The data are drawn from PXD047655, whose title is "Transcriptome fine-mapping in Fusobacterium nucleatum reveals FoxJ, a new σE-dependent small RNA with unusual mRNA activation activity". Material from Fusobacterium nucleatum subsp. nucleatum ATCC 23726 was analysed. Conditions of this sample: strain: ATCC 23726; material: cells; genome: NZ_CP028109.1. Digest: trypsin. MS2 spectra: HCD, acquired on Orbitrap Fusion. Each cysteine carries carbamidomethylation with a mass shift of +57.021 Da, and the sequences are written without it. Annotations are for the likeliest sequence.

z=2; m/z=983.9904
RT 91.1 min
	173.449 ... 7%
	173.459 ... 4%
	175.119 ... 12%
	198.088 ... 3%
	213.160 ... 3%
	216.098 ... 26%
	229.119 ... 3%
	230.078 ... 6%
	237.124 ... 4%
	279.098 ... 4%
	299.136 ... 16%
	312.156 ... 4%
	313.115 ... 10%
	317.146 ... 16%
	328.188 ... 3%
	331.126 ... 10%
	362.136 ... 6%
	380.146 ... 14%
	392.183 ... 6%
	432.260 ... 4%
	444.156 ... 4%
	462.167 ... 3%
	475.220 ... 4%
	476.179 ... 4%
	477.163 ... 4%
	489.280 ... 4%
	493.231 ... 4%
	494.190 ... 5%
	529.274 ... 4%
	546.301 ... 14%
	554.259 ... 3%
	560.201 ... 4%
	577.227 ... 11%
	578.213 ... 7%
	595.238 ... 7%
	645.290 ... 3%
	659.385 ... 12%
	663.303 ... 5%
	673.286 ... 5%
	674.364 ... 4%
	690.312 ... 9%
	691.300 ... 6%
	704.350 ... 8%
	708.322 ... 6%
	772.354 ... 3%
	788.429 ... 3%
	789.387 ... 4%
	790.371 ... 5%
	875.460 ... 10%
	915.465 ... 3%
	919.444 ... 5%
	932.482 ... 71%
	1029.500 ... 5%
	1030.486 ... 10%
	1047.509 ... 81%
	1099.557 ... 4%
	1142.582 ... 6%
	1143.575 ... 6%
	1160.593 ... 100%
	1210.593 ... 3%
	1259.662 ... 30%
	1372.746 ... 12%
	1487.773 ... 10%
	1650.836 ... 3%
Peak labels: 175.119 y1; 432.260 y4; 489.280 y5; 546.301 y6; 659.385 y7; 788.429 y8; 875.460 y9; 932.482 y10; 1047.509 y11; 1160.593 y12; 1259.662 y13; 1372.746 y14; 1487.773 y15; 1650.836 y16; 216.098 b2; 317.146 b3; 595.238 b5; 708.322 b6; 529.274 y6-NH3; 1029.500 y11-H2O; 1030.486 y11-NH3; 1142.582 y12-H2O; 1143.575 y12-NH3; 198.088 b2-H2O; 299.136 b3-H2O; 577.227 b5-H2O; 578.213 b5-NH3; 690.312 b6-H2O; 691.300 b6-NH3; 789.387 b7-H2O; 790.371 b7-NH3; 213.160 internal LV; 229.119 internal DL; 279.098 internal YD; 328.188 internal DLV; 362.136 internal TYD-H2O; 380.146 internal TYD; 392.183 internal YDL; 493.231 internal TYDL; 494.190 internal NTYD
Hits:
1. TNTYDLVLN(+0.98)GSEIGGGSIR (confidence 99%)
Mass error: +1.0 ppm
Explained intensity: 83%
Cleavages seen: 15 of 18
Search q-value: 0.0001
From protein: Aspartate--tRNA ligase (aspS, Q8RGJ4)
Location: 476-494
Precursor neutral mass: 1965.966 Da
Stretches of unproven order: T1-N2, G16-I18